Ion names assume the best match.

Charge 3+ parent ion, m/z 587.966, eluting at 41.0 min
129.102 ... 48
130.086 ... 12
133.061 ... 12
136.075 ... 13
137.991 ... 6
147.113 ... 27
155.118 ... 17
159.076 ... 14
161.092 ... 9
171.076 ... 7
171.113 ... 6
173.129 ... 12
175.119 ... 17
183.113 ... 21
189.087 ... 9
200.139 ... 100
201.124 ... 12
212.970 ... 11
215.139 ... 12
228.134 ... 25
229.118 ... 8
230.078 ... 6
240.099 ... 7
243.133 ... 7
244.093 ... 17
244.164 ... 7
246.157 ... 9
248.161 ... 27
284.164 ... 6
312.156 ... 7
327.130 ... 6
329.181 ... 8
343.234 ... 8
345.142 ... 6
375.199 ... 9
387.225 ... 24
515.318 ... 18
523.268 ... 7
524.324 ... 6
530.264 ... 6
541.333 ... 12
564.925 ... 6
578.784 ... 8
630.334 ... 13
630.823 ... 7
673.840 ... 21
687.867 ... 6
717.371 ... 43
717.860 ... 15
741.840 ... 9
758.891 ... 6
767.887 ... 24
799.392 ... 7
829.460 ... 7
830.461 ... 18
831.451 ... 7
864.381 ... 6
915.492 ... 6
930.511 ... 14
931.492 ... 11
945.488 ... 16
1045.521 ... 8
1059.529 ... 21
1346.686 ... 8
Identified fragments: {"y1-H2O": 129.102, "y1-NH3": 130.086, "y1": 147.113, "internal-TS-CO": 161.092, "internal-TS-H2O": 171.076, "internal-SL-CO": 173.129, "internal-SL-H2O": 183.113, "internal-TS": 189.087, "a2": 200.139, "internal-SL": 201.124, "internal-LT": 215.139, "b2": 228.134, "internal-DI": 229.118, "internal-ND": 230.078, "b3-NH3": 312.156, "b3": 329.181, "y3": 387.225, "y4": 515.318, "y9²⁺": 530.264, "y5": 630.334, "y12²⁺": 673.840, "y6": 717.371, "y14-H2O²⁺": 758.891, "y14²⁺": 767.887, "b8-H2O": 799.392, "y7": 830.461, "y8": 945.488, "b10": 1045.521, "y9": 1059.529, "y12": 1346.686}
First choice: NLTSSSLNDISDKPE(me)K - strong, 90%
PTMs: methylation on E15
Formula: C73H124N20O30
Monoisotopic mass: 1760.8792 Da
Share of listed intensity explained: 63%
Backbone bonds with an ion: 11 of 15
Source protein: Electrogenic sodium bicarbonate cotransporter 1 (SLC4A4, Q9GL77)
Protein positions: 252-267
Observed mass: 1760.876 Da
Residues whose order the peaks leave open: N1-L2, S5-L7, P14-E15

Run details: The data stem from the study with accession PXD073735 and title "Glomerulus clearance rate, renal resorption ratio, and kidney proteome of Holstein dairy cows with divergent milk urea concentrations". The biological source of the sample is Bos taurus. The sample: strain: German Holstein; material: kidney cortex and medulla; medium: total mixed ration, 15% crude protein. Protease for the digest: trypsin. Analysis was carried out on Q Exactive HF.